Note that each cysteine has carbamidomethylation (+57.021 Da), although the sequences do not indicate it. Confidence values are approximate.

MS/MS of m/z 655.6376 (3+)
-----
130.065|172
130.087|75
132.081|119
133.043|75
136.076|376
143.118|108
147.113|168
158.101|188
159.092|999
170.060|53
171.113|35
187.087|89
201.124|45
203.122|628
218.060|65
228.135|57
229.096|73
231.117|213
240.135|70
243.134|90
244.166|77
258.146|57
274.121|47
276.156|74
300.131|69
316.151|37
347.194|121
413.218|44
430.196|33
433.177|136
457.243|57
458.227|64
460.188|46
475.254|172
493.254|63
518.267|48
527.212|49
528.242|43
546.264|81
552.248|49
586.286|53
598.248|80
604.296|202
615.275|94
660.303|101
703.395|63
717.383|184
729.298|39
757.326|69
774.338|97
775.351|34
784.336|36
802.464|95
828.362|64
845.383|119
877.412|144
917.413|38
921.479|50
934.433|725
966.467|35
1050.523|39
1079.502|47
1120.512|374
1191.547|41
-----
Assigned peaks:
  147.113 y1 +K
  276.156 y2 +E
  347.194 y3 +A
  475.254 y4 +Q
  604.296 y5 +E
  717.383 y6 +L
  877.412 y7 +C
  934.433 y8 +G
  1120.512 y9 +W
  1191.547 y10 +A
  231.117 b2 +MV
  433.177 b4 +SD
  546.264 b5 +I
  660.303 b6 +N
  774.338 b7 +N
  845.383 b8 +A
  130.087 y1-NH3
  258.146 y2-H2O
  457.243 y4-H2O
  458.227 y4-NH3
  586.286 y5-H2O
  552.248 y9-NH3++
  757.326 b7-NH3
  828.362 b8-NH3
  203.122 a2
  518.267 a5
  218.060 int GC
  228.135 int IN
  229.096 int NN
  243.134 int LE
  274.121 int CL
  300.131 int NNA
  316.151 int SDI
  413.218 int INNA
  430.196 int SDIN
  460.188 int GCLE
  133.043 Imm-C(cam)
  159.092 Imm-W
Best hit: MVSDINNAWGCLEQAEK (prob. 0.99)
Theoretical neutral mass: 1963.8768 Da
Precursor error: +7.2 ppm
Matched intensity: 73%
Backbone bonds with an ion: 14 of 16
Taxon: Mus musculus
Precursor neutral mass: 1963.891 Da

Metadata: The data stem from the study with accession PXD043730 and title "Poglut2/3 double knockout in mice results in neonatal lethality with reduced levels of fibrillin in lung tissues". Sample origin: Mus musculus. Digest: trypsin. The fragmentation method was HCD, and the measurements were made on Q Exactive.